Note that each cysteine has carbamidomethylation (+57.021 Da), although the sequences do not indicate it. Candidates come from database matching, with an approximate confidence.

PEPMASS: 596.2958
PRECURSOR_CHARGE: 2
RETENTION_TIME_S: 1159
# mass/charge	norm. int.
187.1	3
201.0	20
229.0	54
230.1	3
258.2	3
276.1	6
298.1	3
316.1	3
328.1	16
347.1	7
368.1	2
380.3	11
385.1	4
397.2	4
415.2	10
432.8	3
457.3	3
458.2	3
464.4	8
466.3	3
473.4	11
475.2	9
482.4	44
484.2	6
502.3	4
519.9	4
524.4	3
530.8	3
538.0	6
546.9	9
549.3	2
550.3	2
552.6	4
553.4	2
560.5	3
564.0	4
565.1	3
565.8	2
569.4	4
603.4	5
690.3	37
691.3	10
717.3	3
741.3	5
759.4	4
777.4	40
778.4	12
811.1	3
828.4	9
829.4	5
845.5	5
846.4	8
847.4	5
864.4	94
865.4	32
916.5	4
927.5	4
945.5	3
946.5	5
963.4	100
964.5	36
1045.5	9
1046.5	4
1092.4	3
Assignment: VEVSSSQQAEK
Match confidence: 99%
Other contenders: none
Elemental formula: C48H82N14O21
Calculated monoisotopic mass: 1190.5779 Da
Precursor mass error: -0.7 ppm
Intensity explained: 87%
Cleavages seen: 10 of 10
Protein match: Dihydrolipoamide acetyltransferase (aceF, Q600F2)
Protein positions: 53-63
Species: Mesomycoplasma hyopneumoniae
Measured neutral mass: 1190.577 Da
Identified fragments:
- 201.0: a2+
- 229.0: b2+
- 258.2: y2-H2O+
- 276.1: y2+
- 328.1: b3+
- 347.1: y3+
- 380.3: y7-H2O++
- 397.2: b4-H2O+
- 415.2: b4+
- 432.8: y8++
- 473.4: y9-H2O++
- 475.2: y4+
- 482.4: y9++
- 484.2: b5-H2O+
- 502.3: b5+
- 546.9: y10++
- 603.4: y5+
- 690.3: y6+
- 691.3: y6+ isotope
- 717.3: b7+
- 759.4: y7-H2O+
- 777.4: y7+
- 778.4: y7+ isotope
- 828.4: b8-NH3+
- 829.4: b8-NH3+ isotope
- 845.5: b8+
- 846.4: y8-H2O+
- 864.4: y8+
- 865.4: y8+ isotope
- 916.5: b9+
- 946.5: y9-NH3+
- 963.4: y9+
- 964.5: y9+ isotope
- 1045.5: b10+
- 1046.5: b10+ isotope
- 1092.4: y10+

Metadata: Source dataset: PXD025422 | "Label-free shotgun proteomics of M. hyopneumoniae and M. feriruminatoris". The study covers Mesomycoplasma hyopneumoniae 232 and Mycoplasma feriruminatoris. The digest was prepared with trypsin. Instrument: LTQ Orbitrap Velos; fragmentation: CID. The fragment scans are low resolution (about ±0.5 m/z).